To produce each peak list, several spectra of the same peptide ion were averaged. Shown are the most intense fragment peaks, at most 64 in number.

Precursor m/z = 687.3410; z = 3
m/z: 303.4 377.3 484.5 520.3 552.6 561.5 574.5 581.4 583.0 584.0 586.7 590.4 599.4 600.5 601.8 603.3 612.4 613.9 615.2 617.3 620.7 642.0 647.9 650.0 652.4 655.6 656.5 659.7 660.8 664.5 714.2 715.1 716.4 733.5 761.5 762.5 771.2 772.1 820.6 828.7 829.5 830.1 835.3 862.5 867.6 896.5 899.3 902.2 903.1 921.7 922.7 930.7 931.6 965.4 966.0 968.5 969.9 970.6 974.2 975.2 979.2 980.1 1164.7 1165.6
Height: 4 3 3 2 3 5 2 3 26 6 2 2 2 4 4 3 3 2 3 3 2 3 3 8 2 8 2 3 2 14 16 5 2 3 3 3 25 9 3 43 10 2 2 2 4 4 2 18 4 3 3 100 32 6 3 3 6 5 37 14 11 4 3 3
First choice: LSGFDNVYPVTGQTYDRK
Confidence: 99%
Calculated mass: 2059.0011 Da
Matched intensity: 60%
Backbone bonds with an ion: 10 of 17
Protein: Adenylosuccinate lyase (ade8, O60105)
Location: 226-243
Taxon: Schizosaccharomyces pombe
Order not fixed by the main ion series: P9-V10, T11-T14, Y15-K18
Peak labels:
y4: 581.4
y8: 968.5
y10: 1164.7
y10(2+): 583.0
y11(2+): 664.5
y12(2+): 714.2
y13(2+): 771.2
y14(2+): 828.7
y15(2+): 902.2
y16(2+): 930.7
y17(2+): 974.2
y17(3+): 650.0
b5: 520.3
b7: 733.5
b8: 896.5
y11-H2O(2+): 655.6
y10 13C: 1165.6

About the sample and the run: The material is from Schizosaccharomyces pombe. Frag. method: CID. Fragment tolerance: 0.5 m/z.